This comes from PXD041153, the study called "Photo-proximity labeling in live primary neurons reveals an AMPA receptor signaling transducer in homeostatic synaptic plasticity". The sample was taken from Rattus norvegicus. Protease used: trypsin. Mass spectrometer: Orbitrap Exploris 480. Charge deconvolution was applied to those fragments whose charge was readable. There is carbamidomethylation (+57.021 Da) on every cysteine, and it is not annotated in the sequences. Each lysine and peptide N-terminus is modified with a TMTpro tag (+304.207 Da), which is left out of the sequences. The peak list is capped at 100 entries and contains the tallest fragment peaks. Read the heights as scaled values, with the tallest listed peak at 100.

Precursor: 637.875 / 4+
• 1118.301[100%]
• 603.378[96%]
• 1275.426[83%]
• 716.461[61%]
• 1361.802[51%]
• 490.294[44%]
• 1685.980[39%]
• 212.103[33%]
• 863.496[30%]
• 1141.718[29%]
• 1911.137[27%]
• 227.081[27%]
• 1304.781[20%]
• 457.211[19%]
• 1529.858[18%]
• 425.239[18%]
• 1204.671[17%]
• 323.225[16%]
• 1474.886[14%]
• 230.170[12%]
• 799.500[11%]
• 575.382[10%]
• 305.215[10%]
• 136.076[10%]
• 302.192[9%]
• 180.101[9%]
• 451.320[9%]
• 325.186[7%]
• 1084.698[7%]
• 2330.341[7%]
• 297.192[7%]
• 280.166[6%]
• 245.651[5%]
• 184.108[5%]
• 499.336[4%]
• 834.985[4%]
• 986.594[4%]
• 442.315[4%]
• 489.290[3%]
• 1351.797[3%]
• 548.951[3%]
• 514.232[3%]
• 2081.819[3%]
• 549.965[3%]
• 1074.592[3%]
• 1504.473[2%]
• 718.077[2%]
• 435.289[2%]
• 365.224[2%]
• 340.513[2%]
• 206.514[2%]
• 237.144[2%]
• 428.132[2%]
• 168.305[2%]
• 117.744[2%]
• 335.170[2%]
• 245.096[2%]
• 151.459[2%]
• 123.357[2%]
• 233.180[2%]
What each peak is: 451.320 (y1); 442.315 (y2^2); 499.336 (y3^2); 1084.698 (y4); 1141.718 (y5); 1304.781 (y6); 1361.802 (y7); 1474.886 (y8); 1685.980 (y10); 490.294 (b2); 603.378 (b3); 716.461 (b4); 863.496 (b5); 1074.592 (b7); 834.985 (y10-NH3^2); 799.500 (b5-CH4SO); 575.382 (a3); 184.108 (internal-PN-CO); 212.103 (internal-PN); 245.096 (internal-M[Oxidation]P); 325.186 (internal-PNI); 136.076 (immonium Y); 305.215 (intact tag)
Suggested sequence: GQILM[Oxidation]PNIGYGSNKK
Confidence: 0.99
Chemical formula: C95[13C]21H193N23[15N]6O31S
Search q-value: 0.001